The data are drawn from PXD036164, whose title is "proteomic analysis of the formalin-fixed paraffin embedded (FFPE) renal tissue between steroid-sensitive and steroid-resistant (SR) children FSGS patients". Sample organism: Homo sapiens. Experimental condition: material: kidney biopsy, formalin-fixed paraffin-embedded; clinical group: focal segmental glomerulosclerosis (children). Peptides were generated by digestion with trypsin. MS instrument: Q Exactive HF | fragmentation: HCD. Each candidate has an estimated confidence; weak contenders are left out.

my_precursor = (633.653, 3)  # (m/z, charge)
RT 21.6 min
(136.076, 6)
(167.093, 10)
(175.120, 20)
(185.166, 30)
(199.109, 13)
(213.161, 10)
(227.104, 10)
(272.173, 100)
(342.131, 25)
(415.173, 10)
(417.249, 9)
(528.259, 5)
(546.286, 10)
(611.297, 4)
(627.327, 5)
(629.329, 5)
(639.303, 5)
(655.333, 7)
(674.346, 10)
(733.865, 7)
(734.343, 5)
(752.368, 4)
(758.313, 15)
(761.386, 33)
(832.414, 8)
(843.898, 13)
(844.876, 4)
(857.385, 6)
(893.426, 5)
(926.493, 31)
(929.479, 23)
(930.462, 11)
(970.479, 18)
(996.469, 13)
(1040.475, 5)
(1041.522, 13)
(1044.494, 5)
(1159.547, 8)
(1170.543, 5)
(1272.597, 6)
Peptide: IVYGH[Carbamidomethyl]LDDPASQEIER (more likely than not, 70%)
Peaks accounted for:
(136.076, 6) [imm Y]
(167.093, 10) [unassigned]
(175.120, 20) [y1]
(185.166, 30) [a2]
(199.109, 13) [unassigned]
(213.161, 10) [b2]
(227.104, 10) [unassigned]
(272.173, 100) [unassigned]
(342.131, 25) [unassigned]
(415.173, 10) [internal YGH[Carbamidomethyl]]
(417.249, 9) [y3]
(528.259, 5) [internal YGH[Carbamidomethyl]L]
(546.286, 10) [y4]
(611.297, 4) [unassigned]
(627.327, 5) [b5]
(629.329, 5) [unassigned]
(639.303, 5) [unassigned]
(655.333, 7) [unassigned]
(674.346, 10) [y5]
(733.865, 7) [unassigned]
(734.343, 5) [unassigned]
(752.368, 4) [unassigned]
(758.313, 15) [unassigned]
(761.386, 33) [y6]
(832.414, 8) [y7]
(843.898, 13) [y14^2+]
(844.876, 4) [unassigned]
(857.385, 6) [unassigned]
(893.426, 5) [y15^2+]
(926.493, 31) [unassigned]
(929.479, 23) [y8]
(930.462, 11) [unassigned]
(970.479, 18) [b8]
(996.469, 13) [unassigned]
(1040.475, 5) [unassigned]
(1041.522, 13) [unassigned]
(1044.494, 5) [y9]
(1159.547, 8) [unassigned]
(1170.543, 5) [unassigned]
(1272.597, 6) [y11]